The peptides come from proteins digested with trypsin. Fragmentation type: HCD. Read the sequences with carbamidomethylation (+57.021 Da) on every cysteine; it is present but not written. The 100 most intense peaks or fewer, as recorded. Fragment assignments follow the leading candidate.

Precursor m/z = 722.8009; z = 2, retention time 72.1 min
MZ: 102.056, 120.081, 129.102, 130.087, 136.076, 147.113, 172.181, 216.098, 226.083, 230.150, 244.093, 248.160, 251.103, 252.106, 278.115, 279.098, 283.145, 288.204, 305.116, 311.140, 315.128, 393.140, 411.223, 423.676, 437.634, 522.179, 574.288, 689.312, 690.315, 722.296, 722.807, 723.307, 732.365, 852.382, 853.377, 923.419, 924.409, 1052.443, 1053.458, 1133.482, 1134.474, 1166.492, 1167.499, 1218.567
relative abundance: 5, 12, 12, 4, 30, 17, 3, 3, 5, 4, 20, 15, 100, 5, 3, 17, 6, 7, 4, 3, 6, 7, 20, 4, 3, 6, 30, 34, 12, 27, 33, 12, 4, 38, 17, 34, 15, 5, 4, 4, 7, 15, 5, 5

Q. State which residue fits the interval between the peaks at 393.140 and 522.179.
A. Subtraction gives 129.039, which matches the residue mass of glutamate (E) (129.043).

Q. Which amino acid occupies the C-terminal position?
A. Lysine (K).

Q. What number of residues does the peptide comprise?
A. The peptide is 11 residues long.

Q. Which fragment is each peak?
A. 102.056 [Imm-E]; 129.102 [y1-H2O]; 130.087 [y1-NH3]; 136.076 [Imm-Y]; 147.113 [y1]; 216.098 [int(NE-CO)]; 226.083 [int(NE-H2O)]; 230.150 [y2-H2O]; 244.093 [int(NE)]; 248.160 [y2]; 251.103 [a2]; 252.106 [a2+i]; 278.115 [int(YN)]; 279.098 [b2]; 315.128 [int(NEA)]; 393.140 [b3]; 411.223 [y3]; 522.179 [b4]; 574.288 [y4]; 689.312 [y5]; 690.315 [y5+i]; 852.382 [y6]; 923.419 [y7]; 1052.443 [y8]; 1166.492 [y9]; 1167.499 [y9+i]

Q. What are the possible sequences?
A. DYNEAYN(+0.98)YYTK
Confidence: 99%

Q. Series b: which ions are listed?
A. b2, b3 and b4.

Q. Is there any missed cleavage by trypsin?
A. It has none.